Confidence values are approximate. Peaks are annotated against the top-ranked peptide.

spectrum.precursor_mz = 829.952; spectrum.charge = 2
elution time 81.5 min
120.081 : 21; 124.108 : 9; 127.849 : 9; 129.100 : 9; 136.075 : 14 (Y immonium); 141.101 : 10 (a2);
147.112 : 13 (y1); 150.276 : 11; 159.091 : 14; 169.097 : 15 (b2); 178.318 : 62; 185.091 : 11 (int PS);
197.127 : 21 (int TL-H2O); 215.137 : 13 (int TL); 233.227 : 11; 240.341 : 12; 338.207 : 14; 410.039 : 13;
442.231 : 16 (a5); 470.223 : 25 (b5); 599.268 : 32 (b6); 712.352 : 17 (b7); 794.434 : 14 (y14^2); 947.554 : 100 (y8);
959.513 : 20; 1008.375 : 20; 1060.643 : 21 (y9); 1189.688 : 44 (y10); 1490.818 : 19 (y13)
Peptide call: APSDVEIPYVTLLNK, probability 90%
Formula: C76H123N17O24
Calculated mass: 1657.8927 Da
Matched intensity: 63%
Bond coverage: 6 of 14
Order taken from the database: S3-V5, P8-N14

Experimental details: The study covers Yarrowia lipolytica and Rhodotorula toruloides. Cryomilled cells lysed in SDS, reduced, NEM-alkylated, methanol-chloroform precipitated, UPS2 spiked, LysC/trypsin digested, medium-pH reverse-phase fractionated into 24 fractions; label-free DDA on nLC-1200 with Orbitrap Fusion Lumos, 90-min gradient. Sample conditions: strain: IFO0880; material: cells; method: label-free data-dependent acquisition, Orbitrap Fusion Lumos. Digested with trypsin. Ions fragmented via HCD.